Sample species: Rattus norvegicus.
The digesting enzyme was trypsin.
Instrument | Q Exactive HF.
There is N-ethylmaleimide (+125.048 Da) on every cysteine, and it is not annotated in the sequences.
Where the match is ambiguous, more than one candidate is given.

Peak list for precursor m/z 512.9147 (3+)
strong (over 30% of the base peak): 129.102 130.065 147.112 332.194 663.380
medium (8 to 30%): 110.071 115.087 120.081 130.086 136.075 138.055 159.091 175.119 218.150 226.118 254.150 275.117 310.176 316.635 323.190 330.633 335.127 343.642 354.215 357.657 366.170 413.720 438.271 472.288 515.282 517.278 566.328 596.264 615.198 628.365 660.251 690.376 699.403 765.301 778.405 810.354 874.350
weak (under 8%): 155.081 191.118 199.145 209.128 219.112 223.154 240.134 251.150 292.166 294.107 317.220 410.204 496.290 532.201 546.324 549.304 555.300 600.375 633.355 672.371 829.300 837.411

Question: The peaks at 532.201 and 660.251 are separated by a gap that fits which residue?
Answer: Here the gap is 128.050, a match for glutamine (Q) with its residue mass of 128.059.

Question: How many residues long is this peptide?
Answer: 11 amino acid residues.

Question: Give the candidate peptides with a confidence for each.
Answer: CRM[+15.9949]QVDPQKYK (confidence 99%)

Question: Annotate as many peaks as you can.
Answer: 147.112 (y1), 310.176 (y2), 438.271 (y3), 566.328 (y4), 663.380 (y5), 332.194 (y5++), 778.405 (y6), 532.201 (b3), 660.251 (b4), 330.633 (b4++), 874.350 (b6), 129.102 (y1-H2O), 130.086 (y1-NH3), 292.166 (y2-H2O), 549.304 (y4-NH3), 596.264 (b4-CH4SO), 810.354 (b6-CH4SO), 354.215 (PQK internal), 517.278 (PQKY internal), 136.075 (immonium Y)
Likely also present: KSEIGIAM[+15.9949]GSGTAVAK [z=3] - 218.150 (y2), 317.220 (y3), 515.282 (b5), 546.324 (y6), 628.365 (b6), 633.355 (y7), 690.376 (y8), 699.403 (b7), 837.411 (y9)